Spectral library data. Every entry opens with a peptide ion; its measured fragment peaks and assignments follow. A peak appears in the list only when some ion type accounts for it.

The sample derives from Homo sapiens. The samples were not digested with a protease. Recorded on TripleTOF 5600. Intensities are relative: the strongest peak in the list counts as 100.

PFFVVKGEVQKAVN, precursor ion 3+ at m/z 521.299
(217.135 100.0) [a2]
(245.127 59.4) [b2]
(392.209 28.1) [b3]
(431.258 23.6) [y4]
(491.276 18.3) [b4]
(493.272 12.7) [b9-H2O++]
(542.310 18.9) [y5-NH3]
(559.323 19.1) [y5]
(590.342 19.7) [b5]
(659.395 47.6) [y12++]
(718.405 34.4) [b6]
(724.423 15.2) [y13-NH3++]
(732.915 25.5) [y13++]
(769.444 14.6) [y7-H2O]
(844.452 31.4) [y8]
(972.578 16.1) [y9]
(1003.552 18.3) [b9]
(1170.692 16.9) [y11]
Confidence: secure

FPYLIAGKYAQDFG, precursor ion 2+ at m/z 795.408
(120.081 72.6) [immonium F]
(136.076 100.0) [immonium Y]
(217.130 30.0) [a2]
(245.130 32.5) [b2]
(257.157 13.9) [int AGK]
(363.169 12.5) [int YAQ]
(374.211 42.1) [int PYL]
(390.183 20.7) [b3-H2O]
(408.190 64.8) [b3]
(420.227 22.7) [int AGKY]
(448.182 13.2) [y4-H2O]
(478.193 13.7) [int YAQD]
(487.286 15.4) [int PYLI]
(491.266 22.2) [int KYAQ]
(493.277 15.6) [a4]
(521.275 29.6) [b4]
(634.363 12.8) [b5]
(885.415 13.0) [y8]
(956.449 39.8) [y9]
(1069.528 16.5) [y10]
(1124.604 16.3) [b10]
(1182.634 14.3) [y11]
(1367.708 28.9) [b12]
Confidence: secure